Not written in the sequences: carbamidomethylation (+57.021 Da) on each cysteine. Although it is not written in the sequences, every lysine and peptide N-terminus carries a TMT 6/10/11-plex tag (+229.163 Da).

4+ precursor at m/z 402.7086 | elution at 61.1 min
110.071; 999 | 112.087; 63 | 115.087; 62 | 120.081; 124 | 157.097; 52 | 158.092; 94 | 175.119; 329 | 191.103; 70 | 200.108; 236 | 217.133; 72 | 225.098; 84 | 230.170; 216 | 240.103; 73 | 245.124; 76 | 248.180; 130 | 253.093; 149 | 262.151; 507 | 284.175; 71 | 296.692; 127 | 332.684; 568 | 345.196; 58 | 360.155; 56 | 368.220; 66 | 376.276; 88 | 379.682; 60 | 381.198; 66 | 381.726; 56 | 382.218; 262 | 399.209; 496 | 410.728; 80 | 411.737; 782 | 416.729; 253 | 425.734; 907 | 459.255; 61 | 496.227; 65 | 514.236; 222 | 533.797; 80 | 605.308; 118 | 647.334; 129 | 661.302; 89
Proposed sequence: YRDVSPFDHSR - 99%
Mods: only the fixed ones | Formula: C68[13C]4H107N20[15N]O21 | Explained intensity: 77% | Bond coverage: 8 of 10 | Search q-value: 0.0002 | Taxon: Mus musculus | Observed mass: 1606.805 Da | Residues the ladder does not order: Y1-D3
Marked peaks: 110.071 imm H, 112.087 imm R-NH3, 120.081 imm F, 158.092 y1-NH3, 175.119 y1, 191.103 y3-H2O^2+, 200.108 y3^2+, 225.098 HS internal, 230.170 whole tag, 245.124 y2-NH3, 253.093 DH internal, 262.151 y2, 332.684 b3^2+, 360.155 PFD internal, 379.682 y6^2+, 381.198 y3-H2O, 382.218 b4^2+, 399.209 y3, 416.729 b5-H2O^2+, 425.734 b5^2+, 496.227 y4-H2O, 514.236 y4, 605.308 b8^2+, 647.334 b3-NH3, 661.302 y5

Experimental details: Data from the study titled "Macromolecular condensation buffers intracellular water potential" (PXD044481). Sample species: Mus musculus. Recorded for this sample: material: primary lung fibroblasts; tmt channels: control, hypoosmotic, hyperosmotic, low temperature, high temperature (duplicates) mixed in one run. The sample was digested using trypsin. The mass spectrometer used was Q Exactive, with HCD as the fragmentation method.